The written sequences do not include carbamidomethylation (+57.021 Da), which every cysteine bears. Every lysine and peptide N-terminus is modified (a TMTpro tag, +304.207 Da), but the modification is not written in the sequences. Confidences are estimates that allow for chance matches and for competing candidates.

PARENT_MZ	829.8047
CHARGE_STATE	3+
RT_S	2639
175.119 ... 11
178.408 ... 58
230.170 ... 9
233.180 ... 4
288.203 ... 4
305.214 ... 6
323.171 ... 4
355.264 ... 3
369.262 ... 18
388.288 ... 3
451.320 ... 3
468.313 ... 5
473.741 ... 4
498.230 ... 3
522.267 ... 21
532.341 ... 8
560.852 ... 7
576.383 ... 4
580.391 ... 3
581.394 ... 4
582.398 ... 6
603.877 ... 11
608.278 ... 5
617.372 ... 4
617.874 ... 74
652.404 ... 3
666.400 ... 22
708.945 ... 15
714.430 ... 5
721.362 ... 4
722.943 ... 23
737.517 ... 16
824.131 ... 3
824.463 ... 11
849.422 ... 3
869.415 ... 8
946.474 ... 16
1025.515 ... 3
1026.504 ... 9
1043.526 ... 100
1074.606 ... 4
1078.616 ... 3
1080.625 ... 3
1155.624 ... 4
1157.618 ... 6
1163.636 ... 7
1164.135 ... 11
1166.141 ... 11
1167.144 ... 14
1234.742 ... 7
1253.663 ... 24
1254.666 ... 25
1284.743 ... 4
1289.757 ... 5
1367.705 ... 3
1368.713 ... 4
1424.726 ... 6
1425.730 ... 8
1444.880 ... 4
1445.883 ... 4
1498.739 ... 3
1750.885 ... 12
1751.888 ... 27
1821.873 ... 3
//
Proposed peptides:
1. KPTQGNPLPPQIFNGDR	99%
Molecular formula: C99[13C]14H181N27[15N]4O31; Error: +1.3 ppm; Backbone bonds with an ion: 12 of 16; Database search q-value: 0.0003; Source protein: SH3 domain-binding glutamic acid-rich-like protein 2 (SH3BGRL2, Q9UJC5); Species: Homo sapiens; Precursor neutral mass: 2486.392 Da
Labelled peaks: y1 (175.119) | intact tag (305.214) | internal-PPQ (323.171) | b1(2+) (369.262) | b3(2+) (468.313) | y8(2+) (473.741) | internal-PTQGN (498.230) | y9(2+) (522.267) | b4(2+) (532.341) | b5(2+) (560.852) | y5 (608.278) | b6(2+) (617.874) | b7(2+) (666.400) | b8-17(2+) (714.430) | y6 (721.362) | b8(2+) (722.943) | b1 (737.517) | parent-17(3+) (824.131) | y7 (849.422) | y8 (946.474) | y9-18 (1025.515) | y9-17 (1026.504) | y9 (1043.526) | b6 (1234.742) | y11 (1253.663) | y11 13C (1254.666) | y12 (1367.705) | y13 (1424.726) | y13 13C (1425.730) | b8 (1444.880) | b8 13C (1445.883) | y16 (1750.885)

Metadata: Sample from Homo sapiens. Sample conditions: strain: HCT116; material: cell lysate; extract: soluble fraction after 48-58 °C heat gradient; multiplexed treatments: water control, O-acetyl-ADP-ribose, ADP-ribose, nicotinamide, NAD, AMP (1 mM each). Digestion was done with trypsin. The instrument was Orbitrap Fusion Lumos, and the fragmentation method was HCD.